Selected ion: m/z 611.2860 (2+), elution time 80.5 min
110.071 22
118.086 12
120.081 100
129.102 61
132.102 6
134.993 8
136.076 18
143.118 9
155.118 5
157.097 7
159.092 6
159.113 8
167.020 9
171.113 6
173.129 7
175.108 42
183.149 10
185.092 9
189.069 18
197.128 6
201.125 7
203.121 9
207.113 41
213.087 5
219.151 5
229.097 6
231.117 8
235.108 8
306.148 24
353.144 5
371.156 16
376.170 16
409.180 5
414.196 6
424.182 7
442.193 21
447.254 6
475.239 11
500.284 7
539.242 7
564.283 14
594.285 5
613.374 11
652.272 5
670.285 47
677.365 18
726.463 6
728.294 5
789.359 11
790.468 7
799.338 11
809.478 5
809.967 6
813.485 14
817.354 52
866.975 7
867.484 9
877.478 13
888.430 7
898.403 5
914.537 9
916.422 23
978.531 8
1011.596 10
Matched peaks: 120.081: imm(F); 817.354: b8; 670.285: b7; 175.108: y2; 306.148: y3; 916.422: b9; 442.193: b5; 189.069: internal MG; 376.170: internal PMF; 371.156: b4; 118.086: y1; 475.239: internal PMFV; 789.359: a8; 799.338: b8-H2O; 203.121: internal VM-CO; 185.092: b2; 231.117: internal VM; 888.430: a9; 539.242: b6; 157.097: a2; 424.182: b5-H2O; 414.196: a5; 898.403: b9-H2O; 353.144: b4-H2O; 652.272: b7-H2O
Candidate peptides:
1. PSADAPMFVMGV (confidence 99%)
Mods: none | Molecular formula: C54H84N12O16S2 | Calculated monoisotopic mass: 1220.5570 Da | Matched intensity: 53% | Bond coverage: 9 of 11 | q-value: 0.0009 | Source protein: Glyceraldehyde-3-phosphate dehydrogenase (GAPDH, P04406) | Residues: 124-135 | Protein's organism: Homo sapiens
Likely interfering peptide: SFGGGTGSGFTSLLM[Oxidation]ERL, charge 3, m/z 611.63; its peaks: 132.102: y1; 235.108: b2; 564.283: y4; 677.365: y5; 877.478: y7; 978.531: y8

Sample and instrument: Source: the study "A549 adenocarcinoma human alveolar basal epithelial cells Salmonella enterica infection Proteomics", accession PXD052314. The study covers Escherichia coli and Homo sapiens. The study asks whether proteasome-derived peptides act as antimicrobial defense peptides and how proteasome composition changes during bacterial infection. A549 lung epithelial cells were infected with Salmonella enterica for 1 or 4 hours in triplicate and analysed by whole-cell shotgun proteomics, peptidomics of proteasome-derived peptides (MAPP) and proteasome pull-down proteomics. Sample conditions: strain: A549; material: cells. Peptides analyzed as is, no protease digest. The mass spectrometer used was Orbitrap Exploris 480, with HCD as the fragmentation method.